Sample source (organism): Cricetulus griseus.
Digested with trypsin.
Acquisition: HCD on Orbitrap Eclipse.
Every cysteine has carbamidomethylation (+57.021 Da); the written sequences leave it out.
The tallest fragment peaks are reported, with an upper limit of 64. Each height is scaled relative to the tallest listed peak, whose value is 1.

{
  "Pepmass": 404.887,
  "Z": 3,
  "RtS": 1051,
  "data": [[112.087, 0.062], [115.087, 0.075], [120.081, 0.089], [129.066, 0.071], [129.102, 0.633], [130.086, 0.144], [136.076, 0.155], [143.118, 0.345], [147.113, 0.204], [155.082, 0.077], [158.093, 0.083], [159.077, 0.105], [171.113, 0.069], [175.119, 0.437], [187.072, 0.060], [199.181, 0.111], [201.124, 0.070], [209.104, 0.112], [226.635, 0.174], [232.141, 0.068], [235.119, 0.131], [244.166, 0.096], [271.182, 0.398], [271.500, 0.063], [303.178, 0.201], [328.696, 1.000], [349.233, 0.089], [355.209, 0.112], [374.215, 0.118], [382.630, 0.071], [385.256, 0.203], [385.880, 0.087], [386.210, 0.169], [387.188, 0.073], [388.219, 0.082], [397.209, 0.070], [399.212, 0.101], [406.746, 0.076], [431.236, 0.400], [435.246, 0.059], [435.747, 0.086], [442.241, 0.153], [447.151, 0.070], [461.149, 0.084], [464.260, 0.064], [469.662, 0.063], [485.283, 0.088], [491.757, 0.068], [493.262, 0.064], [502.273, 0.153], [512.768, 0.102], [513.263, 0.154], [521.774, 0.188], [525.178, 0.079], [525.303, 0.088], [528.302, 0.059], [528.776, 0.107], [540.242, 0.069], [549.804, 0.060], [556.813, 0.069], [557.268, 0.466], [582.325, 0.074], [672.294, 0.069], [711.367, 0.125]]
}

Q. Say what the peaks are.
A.
y1 +R	175.119
y3 +PL	385.256
y4^2 +R	271.182
y5^2 +D	328.696
y6^2 +D	386.210
y9^2 +GLD	528.776
b4	442.241
b5 +D	557.268
b6 +D	672.294
y1-17	158.093
b5-17	540.242
parent-17^3	399.212
immonium R-17	112.087

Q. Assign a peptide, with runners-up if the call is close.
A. RGLDDDRPLR, probability 99%

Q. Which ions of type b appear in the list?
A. b4, b5 and b6.